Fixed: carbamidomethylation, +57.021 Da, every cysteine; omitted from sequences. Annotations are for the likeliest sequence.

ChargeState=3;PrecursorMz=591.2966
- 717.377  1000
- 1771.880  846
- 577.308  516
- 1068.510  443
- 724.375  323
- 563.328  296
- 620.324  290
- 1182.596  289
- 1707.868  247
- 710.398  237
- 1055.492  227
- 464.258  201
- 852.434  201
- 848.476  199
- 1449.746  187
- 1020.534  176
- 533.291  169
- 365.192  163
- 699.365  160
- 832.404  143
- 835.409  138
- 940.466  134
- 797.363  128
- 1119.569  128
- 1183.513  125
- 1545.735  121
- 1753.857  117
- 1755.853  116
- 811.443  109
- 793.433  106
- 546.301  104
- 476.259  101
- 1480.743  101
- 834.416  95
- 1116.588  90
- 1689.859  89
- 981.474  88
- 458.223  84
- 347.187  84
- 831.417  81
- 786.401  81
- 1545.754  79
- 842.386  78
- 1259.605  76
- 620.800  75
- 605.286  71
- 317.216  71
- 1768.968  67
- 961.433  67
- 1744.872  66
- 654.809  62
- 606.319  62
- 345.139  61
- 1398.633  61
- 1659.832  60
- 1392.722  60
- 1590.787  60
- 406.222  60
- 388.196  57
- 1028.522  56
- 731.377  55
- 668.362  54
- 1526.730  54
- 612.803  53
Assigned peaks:
- y3 +GLK, 317.216
- y5 +SE, 533.291
- y6 +S, 620.324
- y7 +P, 717.377
- y9 +M(ox)N(-nh3), 961.433
- y12 2+ +VFT, 654.809
- b3 +NLH, 365.192
- b4 +V, 464.258
- b5 +V, 563.328
- b6 +F, 710.398
- b7 +T, 811.443
- b7 2+, 406.222
- b9 +M(ox)N(-nh3), 1055.492
- y7-H2O, 699.365
- y8-NH3, 797.363
- y14-CH4SO, 1480.743
- y14-H2O, 1526.730
- b3-H2O, 347.187
- b5-NH3, 546.301
- b7-H2O, 793.433
- b8-H2O, 940.466
Hits:
1. NLHVVFTM(ox)N(-nh3)PSSEGLK | 0.90
Mods: oxidation on M8 and ammonia loss on N9
Precursor error: +3.9 ppm
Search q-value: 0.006
Species: Mus musculus

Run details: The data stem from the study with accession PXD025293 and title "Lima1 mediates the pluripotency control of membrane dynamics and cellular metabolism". Sample organism: Mus musculus. Sample details: treatment: proximity-dependent biotinylation of Lima1 interactors; extract: anti-biotin antibody enrichment of biotinylated peptides. Protein cleavage by trypsin. The instrument in this experiment was timsTOF Pro. These are deconvoluted peaks, so an ion of higher charge, the precursor included, can appear at its 1+ m/z.